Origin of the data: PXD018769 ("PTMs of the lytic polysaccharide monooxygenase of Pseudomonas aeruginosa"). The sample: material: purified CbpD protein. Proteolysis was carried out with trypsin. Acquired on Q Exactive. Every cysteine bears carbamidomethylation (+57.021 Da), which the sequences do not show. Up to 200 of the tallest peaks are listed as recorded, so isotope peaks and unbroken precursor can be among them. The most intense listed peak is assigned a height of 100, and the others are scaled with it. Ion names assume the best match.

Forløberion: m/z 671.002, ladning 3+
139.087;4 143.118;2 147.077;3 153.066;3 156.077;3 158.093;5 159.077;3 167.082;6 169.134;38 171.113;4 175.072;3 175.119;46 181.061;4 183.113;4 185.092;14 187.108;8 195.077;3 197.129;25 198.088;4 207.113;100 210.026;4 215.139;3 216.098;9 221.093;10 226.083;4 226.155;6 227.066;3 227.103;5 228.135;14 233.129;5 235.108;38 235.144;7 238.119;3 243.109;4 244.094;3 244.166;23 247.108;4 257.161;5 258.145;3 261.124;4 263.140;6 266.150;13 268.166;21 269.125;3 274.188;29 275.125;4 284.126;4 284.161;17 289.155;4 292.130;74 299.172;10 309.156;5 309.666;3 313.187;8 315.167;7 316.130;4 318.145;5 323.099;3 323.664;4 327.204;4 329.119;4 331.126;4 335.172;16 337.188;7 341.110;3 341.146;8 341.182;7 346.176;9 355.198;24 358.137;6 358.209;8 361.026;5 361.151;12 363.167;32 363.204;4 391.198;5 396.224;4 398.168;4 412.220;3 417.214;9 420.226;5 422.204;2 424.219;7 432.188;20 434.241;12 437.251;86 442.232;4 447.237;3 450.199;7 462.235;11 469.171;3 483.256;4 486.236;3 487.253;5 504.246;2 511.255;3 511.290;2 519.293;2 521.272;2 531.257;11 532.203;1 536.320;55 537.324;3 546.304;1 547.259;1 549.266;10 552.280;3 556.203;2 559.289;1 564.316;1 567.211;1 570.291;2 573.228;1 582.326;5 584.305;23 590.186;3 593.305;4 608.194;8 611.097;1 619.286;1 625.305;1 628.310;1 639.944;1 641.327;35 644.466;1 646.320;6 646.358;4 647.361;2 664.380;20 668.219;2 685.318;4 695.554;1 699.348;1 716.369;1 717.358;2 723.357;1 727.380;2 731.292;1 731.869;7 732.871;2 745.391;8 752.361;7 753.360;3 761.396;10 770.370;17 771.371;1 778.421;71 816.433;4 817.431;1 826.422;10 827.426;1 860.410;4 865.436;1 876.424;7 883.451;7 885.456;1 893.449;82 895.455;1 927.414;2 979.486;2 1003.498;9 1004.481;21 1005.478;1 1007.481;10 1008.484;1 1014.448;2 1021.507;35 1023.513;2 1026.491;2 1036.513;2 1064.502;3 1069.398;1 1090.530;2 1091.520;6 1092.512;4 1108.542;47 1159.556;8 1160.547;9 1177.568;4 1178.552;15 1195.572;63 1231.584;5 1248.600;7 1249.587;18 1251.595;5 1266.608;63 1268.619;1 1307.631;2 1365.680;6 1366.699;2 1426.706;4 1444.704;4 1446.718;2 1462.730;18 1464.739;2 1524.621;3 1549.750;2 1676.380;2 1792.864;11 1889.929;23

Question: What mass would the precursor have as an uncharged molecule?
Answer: Result 2009.984 Da; calc: (m/z − 1.00728) × 3.

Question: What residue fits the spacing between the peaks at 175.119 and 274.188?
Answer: Observed difference: 99.069. Matching residue: valine (V). Residue mass: 99.068.

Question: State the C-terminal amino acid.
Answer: Arginine, symbol R.

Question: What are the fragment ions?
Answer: 175.119 [y1] | 274.188 [y2] | 437.251 [y3] | 536.320 [y4] | 664.380 [y5] | 778.421 [y6] | 893.449 [y7] | 1021.507 [y8] | 511.255 [y8 2+] | 1108.542 [y9] | 1195.572 [y10] | 1266.608 [y11] | 1365.680 [y12] | 1462.730 [y13] | 731.869 [y13 2+] | 1549.750 [y14] | 235.108 [b2] | 292.130 [b3] | 363.167 [b4] | 462.235 [b5] | 549.266 [b6] | 646.320 [b7] | 745.391 [b8] | 816.433 [b9] | 158.093 [y1-NH3] | 257.161 [y2-NH3] | 420.226 [y3-NH3] | 519.293 [y4-NH3] | 761.396 [y6-NH3] | 876.424 [y7-NH3] | 1003.498 [y8-H2O] | 1004.481 [y8-NH3] | 1090.530 [y9-H2O] | 1091.520 [y9-NH3] | 1177.568 [y10-H2O] | 1178.552 [y10-NH3] | 1248.600 [y11-H2O] | 1249.587 [y11-NH3] | 723.357 [y13-NH3 2+] | 531.257 [b6-H2O] | 628.310 [b7-H2O] | 727.380 [b8-H2O] | 885.456 [b10-H2O] | 207.113 [a2] | 335.172 [a4] | 434.241 [a5] | 521.272 [a6] | 143.118 [int(AV-CO)] | 147.077 [int(SS-CO)] | 159.077 [int(AS)] | 167.082 [int(SP-H2O)] | 169.134 [int(PV-CO)] | 171.113 [int(AV)] | 175.072 [int(SS)] | 185.092 [int(SP)] | 187.108 [int(VS)] | 197.129 [int(PV)] | 198.088 [int(SQ-H2O)] | 216.098 [int(SQ)] | 221.093 [int(YG)] | 228.135 [int(QV)] | 235.144 [int(VY-CO)] | 243.109 [int(NQ)] | 244.094 [int(QD)] | 258.145 [int(AVS)] | 263.140 [int(VY)] | 266.150 [int(VSP-H2O)] | 268.166 [int(PVA)] | 284.161 [int(VSP)] | 315.167 [int(GAVS)] | 331.126 [int(SQD)] | 355.198 [int(AVSP)] | 358.137 [int(QDN)] | 391.198 [int(QVY)] | 442.232 [int(PVASS)] | 570.291 [int(PVASSQ)] | 537.324 [y4 13C] | 817.431 [b9 13C] | 1005.478 [y8-NH3 13C]

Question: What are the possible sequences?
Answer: AYGAVSPVASSQDNQVYVR [0.99]

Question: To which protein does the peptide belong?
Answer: Chitin-binding protein CbpD (cbpD, Q9I589), residues 286 to 304.

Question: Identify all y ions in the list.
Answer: y1, y2, y3, y4, y5, y6, y7, y8, y9, y10, y11, y12, y13 and y14.

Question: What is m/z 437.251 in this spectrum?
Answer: The peak at m/z 437.251 is the ion y3, which here means the last 3 residues (YVR), charge 1+.